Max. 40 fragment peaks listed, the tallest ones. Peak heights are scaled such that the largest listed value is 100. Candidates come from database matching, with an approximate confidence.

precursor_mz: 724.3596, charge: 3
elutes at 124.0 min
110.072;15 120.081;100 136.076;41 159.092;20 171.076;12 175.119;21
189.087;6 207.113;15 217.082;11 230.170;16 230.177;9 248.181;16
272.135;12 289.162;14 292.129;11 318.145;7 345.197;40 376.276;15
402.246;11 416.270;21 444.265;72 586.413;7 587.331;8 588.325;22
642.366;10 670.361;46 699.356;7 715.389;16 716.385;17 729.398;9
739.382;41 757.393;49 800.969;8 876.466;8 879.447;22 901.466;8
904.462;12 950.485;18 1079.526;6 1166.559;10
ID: [TMT6plex]-DVPESFTSEAYQWLNR (prob. 99%)
Modifications: a TMT 6/10/11-plex tag on the N-terminus
Monoisotopic mass: 2170.0534 Da
Error: +1.6 ppm
Bond coverage: 14 of 15
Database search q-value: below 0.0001
From protein: WD repeat-containing protein 75 (WDR75, Q8IWA0)
Location: 638-653
Taxon: Homo sapiens
Measured neutral mass: 2170.057 Da
Stretches of unproven order: P3-E4
Annotated peaks: 120.081 (immonium F) | 136.076 (immonium Y) | 159.092 (immonium W) | 171.076 (internal-TS-H2O) | 175.119 (y1) | 189.087 (internal-TS) | 217.082 (internal-ES) | 230.170 (cleaved tag) | 272.135 (y2-NH3) | 289.162 (y2) | 292.129 (internal-YQ) | 345.197 (b1) | 402.246 (y3) | 416.270 (a2) | 444.265 (b2) | 588.325 (y4) | 642.366 (a4) | 670.361 (b4) | 699.356 (y5-NH3) | 716.385 (y5) | 729.398 (a5) | 739.382 (b5-H2O) | 757.393 (b5) | 876.466 (a6) | 879.447 (y6) | 904.462 (b6) | 950.485 (y7) | 1079.526 (y8) | 1166.559 (y9)

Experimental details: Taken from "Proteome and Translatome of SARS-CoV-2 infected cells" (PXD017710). The biological material was derived from Homo sapiens. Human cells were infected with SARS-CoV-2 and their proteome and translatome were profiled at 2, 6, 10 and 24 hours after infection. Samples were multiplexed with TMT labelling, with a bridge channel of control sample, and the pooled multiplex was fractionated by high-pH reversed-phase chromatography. Experimental condition: run type: fraction series; material: cells; fraction: 4. Enzyme used for proteolysis: trypsin. Setup: Q Exactive HF, HCD.